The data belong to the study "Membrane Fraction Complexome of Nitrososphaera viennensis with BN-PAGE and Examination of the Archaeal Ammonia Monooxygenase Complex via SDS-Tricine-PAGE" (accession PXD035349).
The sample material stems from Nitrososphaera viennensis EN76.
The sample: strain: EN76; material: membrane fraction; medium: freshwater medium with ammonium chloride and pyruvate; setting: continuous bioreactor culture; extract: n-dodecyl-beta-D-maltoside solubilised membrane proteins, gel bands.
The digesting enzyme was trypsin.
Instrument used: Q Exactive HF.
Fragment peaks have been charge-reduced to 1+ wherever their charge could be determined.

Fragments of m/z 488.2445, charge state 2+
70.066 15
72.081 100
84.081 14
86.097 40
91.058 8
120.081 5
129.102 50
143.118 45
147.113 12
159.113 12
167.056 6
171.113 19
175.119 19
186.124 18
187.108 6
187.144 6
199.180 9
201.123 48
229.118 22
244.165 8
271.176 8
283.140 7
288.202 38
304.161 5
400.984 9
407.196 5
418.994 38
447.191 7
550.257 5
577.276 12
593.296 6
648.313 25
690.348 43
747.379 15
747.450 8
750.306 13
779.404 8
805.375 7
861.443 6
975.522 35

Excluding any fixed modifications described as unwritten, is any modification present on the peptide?
Yes, namely dioxidation on M7.

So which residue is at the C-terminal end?
Lysine, i.e. K.

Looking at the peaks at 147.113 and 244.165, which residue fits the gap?
A gap of 97.052 fits proline (P), residue mass 97.053.

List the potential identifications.
1) GIDPSVM[+31.9898]PK [0.90]

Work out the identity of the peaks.
147.11 → y1
244.17 → y2
407.20 → y3
593.30 → y5
690.35 → y6
805.38 → y7
171.11 → b2
129.10 → y1-H2O
143.12 → a2
447.19 → int(PSVM[+31.9898])
70.07 → P immonium
72.08 → V immonium
84.08 → K-NH3 immonium
86.10 → L/I immonium